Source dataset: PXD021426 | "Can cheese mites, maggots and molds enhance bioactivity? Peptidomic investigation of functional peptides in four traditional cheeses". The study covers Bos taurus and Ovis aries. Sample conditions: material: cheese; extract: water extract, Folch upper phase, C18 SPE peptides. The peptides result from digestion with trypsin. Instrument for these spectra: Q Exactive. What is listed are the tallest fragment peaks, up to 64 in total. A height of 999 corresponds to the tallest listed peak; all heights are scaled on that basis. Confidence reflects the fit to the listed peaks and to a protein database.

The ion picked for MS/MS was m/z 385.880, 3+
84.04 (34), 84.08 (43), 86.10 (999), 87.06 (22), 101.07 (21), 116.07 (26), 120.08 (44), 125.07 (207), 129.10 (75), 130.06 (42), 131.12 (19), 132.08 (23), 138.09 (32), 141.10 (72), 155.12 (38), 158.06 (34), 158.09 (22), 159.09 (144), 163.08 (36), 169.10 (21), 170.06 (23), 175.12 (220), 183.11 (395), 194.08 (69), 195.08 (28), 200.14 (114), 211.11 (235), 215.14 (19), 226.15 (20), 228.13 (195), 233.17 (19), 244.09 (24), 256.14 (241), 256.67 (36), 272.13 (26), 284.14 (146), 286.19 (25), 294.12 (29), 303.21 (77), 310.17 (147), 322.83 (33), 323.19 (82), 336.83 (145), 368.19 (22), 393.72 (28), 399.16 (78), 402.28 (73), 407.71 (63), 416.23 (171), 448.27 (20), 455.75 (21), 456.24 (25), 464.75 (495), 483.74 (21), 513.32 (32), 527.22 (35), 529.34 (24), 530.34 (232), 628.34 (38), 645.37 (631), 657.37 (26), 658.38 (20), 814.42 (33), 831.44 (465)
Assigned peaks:
| m/z | ion |
|---|---|
| 175.12 | y_1 +R |
| 303.21 | y_2 +K |
| 402.28 | y_3 +V |
| 530.34 | y_4 +Q |
| 645.37 | y_5 +D |
| 323.19 | y_5++ |
| 831.44 | y_6 +W |
| 416.23 | y_6++ |
| 464.75 | y_7++ +P |
| 310.17 | y_7+++ |
| 228.13 | b_2 +LN |
| 158.09 | y_1-NH3 |
| 286.19 | y_2-NH3 |
| 628.34 | y_5-NH3 |
| 814.42 | y_6-NH3 |
| 407.71 | y_6-NH3++ |
| 455.75 | y_7-H2O++ |
| 456.24 | y_7-NH3++ |
| 211.11 | b_2-NH3 |
| 200.14 | a_2 |
| 244.09 | internal DQ |
| 256.14 | internal PW-CO |
| 284.14 | internal PW |
| 399.16 | internal PWD |
| 527.22 | internal PWDQ |
| 84.04 | immonium Q-NH3 |
| 84.08 | immonium K-NH3 |
| 86.10 | immonium L/I |
| 87.06 | immonium N |
| 101.07 | immonium Q |
| 159.09 | immonium W |
Best match: LNPWDQVKR, probability 99%
Chemical formula: C52H82N16O14; Explained intensity: 75%; Bond coverage: 7 of 8; Observed mass: 1154.618 Da; Cleavage: one end was not made by the enzyme; Order taken from the database: L1-N2